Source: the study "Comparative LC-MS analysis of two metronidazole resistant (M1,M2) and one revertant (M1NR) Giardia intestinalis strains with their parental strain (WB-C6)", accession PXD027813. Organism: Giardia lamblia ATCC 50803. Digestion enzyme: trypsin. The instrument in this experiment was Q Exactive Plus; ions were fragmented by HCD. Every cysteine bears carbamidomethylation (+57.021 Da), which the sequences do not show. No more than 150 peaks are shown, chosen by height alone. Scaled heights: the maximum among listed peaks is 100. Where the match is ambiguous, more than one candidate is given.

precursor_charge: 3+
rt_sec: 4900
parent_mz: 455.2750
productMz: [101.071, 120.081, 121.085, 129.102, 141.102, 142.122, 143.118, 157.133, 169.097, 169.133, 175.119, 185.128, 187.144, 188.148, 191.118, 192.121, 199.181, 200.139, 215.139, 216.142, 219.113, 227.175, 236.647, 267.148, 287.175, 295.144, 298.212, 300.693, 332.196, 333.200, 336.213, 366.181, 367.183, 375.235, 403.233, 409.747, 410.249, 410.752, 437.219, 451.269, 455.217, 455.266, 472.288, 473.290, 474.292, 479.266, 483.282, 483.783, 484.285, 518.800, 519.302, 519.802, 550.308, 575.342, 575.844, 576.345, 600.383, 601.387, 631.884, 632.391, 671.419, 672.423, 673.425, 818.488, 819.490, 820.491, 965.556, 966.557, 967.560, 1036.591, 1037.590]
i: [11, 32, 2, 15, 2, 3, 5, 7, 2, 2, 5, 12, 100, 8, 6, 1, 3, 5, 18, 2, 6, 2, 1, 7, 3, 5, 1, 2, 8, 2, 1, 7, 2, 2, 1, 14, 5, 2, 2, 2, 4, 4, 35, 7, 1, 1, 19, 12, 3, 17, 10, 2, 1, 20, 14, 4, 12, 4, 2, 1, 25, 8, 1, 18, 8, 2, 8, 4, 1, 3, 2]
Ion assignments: y1 175.119, y3 375.235, y4 472.288, y4++ 236.647, y5 600.383, y5++ 300.693, y6 671.419, y6++ 336.213, y7 818.488, y7++ 409.747, y8 965.556, y8++ 483.282, y9 1036.591, y9++ 518.800, y10++ 575.342, y11++ 631.884, b2 215.139, a2 187.144, LA-CO internal 157.133, LA internal 185.128, AF-CO internal 191.118, LL-CO internal 199.181, AK internal 200.139, AF internal 219.113, LL internal 227.175, FF-CO internal 267.148, FF internal 295.144, LLA internal 298.212, LAF internal 332.196, AFF internal 366.181, AFFA internal 437.219, LAFF internal 479.266, imm(F) 120.081, imm(F) iso1 121.085, a2 iso1 188.148, AF-CO internal iso1 192.121, b2 iso1 216.142, LAF internal iso1 333.200, AFF internal iso1 367.183, y7++ iso1 410.249, y7++ iso2 410.752, y4 iso1 473.290, y4 iso2 474.292, y8++ iso1 483.783, y8++ iso2 484.285, y9++ iso1 519.302, y9++ iso2 519.802, y10++ iso1 575.844, y10++ iso2 576.345, y5 iso1 601.387, y11++ iso1 632.391, y6 iso1 672.423, y6 iso2 673.425, y7 iso1 819.490, y7 iso2 820.491, y8 iso1 966.557, y8 iso2 967.560, y9 iso1 1037.590
Hits:
- TLLAFFAKPSLR: firm, 99%
Chemical formula: C66H106N16O15
Theoretical neutral mass: 1362.8024 Da
Intensity explained: 91%
Backbone bonds with an ion: 10 of 11